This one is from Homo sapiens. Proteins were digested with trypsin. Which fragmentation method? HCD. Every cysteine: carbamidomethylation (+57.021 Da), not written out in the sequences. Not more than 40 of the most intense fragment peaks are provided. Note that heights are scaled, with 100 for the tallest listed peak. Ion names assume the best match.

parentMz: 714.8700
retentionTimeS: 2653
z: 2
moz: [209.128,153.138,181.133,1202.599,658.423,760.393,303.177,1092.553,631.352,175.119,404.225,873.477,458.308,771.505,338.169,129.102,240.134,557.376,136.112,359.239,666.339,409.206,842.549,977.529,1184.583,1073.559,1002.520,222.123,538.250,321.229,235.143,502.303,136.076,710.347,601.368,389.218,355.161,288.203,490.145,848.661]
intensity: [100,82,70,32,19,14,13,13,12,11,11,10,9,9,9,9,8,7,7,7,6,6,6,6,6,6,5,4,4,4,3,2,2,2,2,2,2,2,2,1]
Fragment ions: b2-H2O = 209.128; y11 = 1202.599; y7 = 760.393; y3 = 303.177; y6 = 631.352; y1 = 175.119; y4 = 404.225; y8 = 873.477; b3-H2O = 338.169; b4-H2O = 409.206; y11-H2O = 1184.583; y10 = 1073.559; y9 = 1002.520; b5-H2O = 538.250
Candidate peptides:
* [+42.0106]-IAEAEIENLTGAR 99%
Modifications: acetylation on the N-terminus; Formula: C60H101N17O23; Precursor error: -0.1 ppm; Explained intensity: 45%; Bond coverage: 9 of 12; From protein: Deubiquitinase OTUD6B (OTUD6B, Q8N6M0); Position in protein: 119-131; Taxon: Homo sapiens; Precursor neutral mass: 1427.725 Da; Order not shown by the fragments: I1-A2, N8-L9, G11-A12